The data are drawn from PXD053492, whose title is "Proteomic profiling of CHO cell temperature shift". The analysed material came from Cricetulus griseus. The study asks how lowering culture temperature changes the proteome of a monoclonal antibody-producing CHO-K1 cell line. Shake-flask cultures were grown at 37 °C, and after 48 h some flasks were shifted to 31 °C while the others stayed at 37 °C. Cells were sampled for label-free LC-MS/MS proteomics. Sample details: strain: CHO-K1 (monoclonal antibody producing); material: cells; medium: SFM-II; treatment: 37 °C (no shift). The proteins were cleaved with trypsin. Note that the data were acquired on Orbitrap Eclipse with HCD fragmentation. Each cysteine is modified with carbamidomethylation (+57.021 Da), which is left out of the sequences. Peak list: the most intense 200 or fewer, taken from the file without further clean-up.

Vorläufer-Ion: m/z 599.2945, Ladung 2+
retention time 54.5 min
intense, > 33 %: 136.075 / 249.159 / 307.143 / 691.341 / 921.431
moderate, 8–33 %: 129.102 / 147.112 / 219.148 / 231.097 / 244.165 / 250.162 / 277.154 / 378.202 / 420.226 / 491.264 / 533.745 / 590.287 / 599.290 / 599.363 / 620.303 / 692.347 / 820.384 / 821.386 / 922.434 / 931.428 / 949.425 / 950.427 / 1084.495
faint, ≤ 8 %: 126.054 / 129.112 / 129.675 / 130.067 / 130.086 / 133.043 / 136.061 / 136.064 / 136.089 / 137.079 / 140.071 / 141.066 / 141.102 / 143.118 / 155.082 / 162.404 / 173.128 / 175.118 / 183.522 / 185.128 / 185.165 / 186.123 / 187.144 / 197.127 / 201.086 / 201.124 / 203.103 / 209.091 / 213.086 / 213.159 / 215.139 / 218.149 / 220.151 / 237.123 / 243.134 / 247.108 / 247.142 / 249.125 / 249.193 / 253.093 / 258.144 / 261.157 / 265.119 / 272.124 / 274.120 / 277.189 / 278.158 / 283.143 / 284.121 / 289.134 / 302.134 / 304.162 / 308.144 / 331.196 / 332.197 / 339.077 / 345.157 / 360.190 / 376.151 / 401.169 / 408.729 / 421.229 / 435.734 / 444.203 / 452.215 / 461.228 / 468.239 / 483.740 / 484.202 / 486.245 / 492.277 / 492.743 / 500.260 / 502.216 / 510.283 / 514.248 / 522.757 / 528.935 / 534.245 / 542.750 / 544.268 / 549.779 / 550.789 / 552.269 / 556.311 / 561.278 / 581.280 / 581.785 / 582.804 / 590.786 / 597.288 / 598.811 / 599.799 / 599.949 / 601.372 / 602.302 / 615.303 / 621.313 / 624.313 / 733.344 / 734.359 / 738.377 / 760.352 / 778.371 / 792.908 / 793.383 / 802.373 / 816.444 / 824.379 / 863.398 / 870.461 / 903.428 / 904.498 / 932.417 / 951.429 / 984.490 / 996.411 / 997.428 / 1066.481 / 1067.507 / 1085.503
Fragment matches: 129.102: y1-H2O, 130.086: y1-NH3, 133.043: imm. C(cam), 136.075: imm. Y, 137.079: imm. Y 13C, 147.112: y1, 185.128: int AL, 201.086: int EA, 203.103: int TE-CO, 213.086: int TE-H2O, 231.097: int TE, 237.123: int YT-CO, 247.108: int YT-H2O, 249.159: a2, 250.162: a2 13C, 265.119: int YT, 272.124: int AEA, 274.120: int LC, 277.154: b2, 278.158: b2 13C, 284.121: int TEA-H2O, 289.134: y2-H2O, 302.134: int TEA, 307.143: y2, 308.144: y2 13C, 345.157: int ALC, 360.190: b3-H2O, 378.202: b3, 401.169: int EAEA, 420.226: y3, 421.229: y3 13C, 452.215: y8-H2O++, 491.264: y4, 533.745: y9-H2O++, 534.245: y9-H2O++ 13C, 542.750: y9++, 590.287: p-H2O++, 590.786: p-H2O++ 13C, 599.290: p++, 620.303: y5, 691.341: y6, 692.347: y6 13C, 760.352: b7-H2O, 802.373: y7-H2O, 820.384: y7, 821.386: y7 13C, 903.428: y8-H2O, 921.431: y8, 922.434: y8 13C, 1066.481: y9-H2O, 1084.495: y9, 1085.503: y9 13C
Best match: LYTEAEALCK
Est. probability: 0.99
Molecular formula: C52H84N12O18S | Monoisotopic mass: 1196.5747 Da | Matched intensity: 71% | Cleavages seen: 9 of 9 | Measured neutral mass: 1196.574 Da | Order not shown by the fragments: none